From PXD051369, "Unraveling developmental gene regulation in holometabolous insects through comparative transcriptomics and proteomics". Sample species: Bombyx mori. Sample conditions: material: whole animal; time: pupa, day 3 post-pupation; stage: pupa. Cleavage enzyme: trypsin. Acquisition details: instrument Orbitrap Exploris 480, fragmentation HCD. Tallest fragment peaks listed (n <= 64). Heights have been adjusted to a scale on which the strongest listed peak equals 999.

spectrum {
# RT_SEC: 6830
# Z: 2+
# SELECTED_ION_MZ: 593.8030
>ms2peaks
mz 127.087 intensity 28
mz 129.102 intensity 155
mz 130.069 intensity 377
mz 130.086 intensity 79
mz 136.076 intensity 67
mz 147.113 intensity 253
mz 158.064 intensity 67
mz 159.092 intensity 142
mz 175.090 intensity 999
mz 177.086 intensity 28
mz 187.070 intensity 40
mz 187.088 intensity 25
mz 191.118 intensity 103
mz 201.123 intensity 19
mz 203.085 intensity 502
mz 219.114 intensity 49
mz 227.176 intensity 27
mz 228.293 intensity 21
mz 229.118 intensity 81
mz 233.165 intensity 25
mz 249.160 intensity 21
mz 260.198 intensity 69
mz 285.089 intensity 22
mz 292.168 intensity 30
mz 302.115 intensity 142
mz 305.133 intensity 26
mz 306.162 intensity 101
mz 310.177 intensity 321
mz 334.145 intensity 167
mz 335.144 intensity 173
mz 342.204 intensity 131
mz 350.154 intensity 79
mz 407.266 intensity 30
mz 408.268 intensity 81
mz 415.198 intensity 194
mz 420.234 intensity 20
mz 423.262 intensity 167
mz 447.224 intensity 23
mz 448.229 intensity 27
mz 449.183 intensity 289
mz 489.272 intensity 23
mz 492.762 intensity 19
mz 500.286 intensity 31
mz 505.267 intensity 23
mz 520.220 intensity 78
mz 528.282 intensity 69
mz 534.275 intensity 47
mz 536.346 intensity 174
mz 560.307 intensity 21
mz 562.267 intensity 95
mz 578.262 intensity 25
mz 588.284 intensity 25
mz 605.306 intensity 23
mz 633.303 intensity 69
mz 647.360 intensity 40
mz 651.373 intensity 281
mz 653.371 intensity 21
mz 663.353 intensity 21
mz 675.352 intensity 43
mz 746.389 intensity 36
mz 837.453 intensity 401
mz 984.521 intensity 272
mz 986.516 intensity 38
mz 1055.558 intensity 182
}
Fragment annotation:
  147.113 y1
  310.177 y2
  423.262 y3
  536.346 y4
  651.373 y5
  837.453 y6
  984.521 y7
  492.762 y7^2+
  1055.558 y8
  528.282 y8^2+
  203.085 b2
  350.154 b3
  129.102 y1-18
  130.086 y1-17
  292.168 y2-18
  175.090 a2
  191.118 internal-AF-28
  201.123 internal-DL-28
  219.114 internal-AF
  227.176 internal-LL
  229.118 internal-DL
  302.115 internal-WD
  342.204 internal-DLL
  415.198 internal-WDL
  449.183 internal-FWD
  505.267 internal-DLLY
  520.220 internal-AFWD
  562.267 internal-FWDL
  136.076 imm(Y)
  159.092 imm(W)
Sequences that fit:
1) MAFWDLLYK [99%]
Molecular formula: C59H83N11O13S
Calculated monoisotopic mass: 1185.5893 Da
Precursor error: +1.8 ppm
Cleavages seen: 8 of 8
Protein match: Carboxylic ester hydrolase (101740845, A0A8R2AIW5)
Organism: Bombyx mori
Observed mass: 1185.591 Da
Stretches of unproven order: none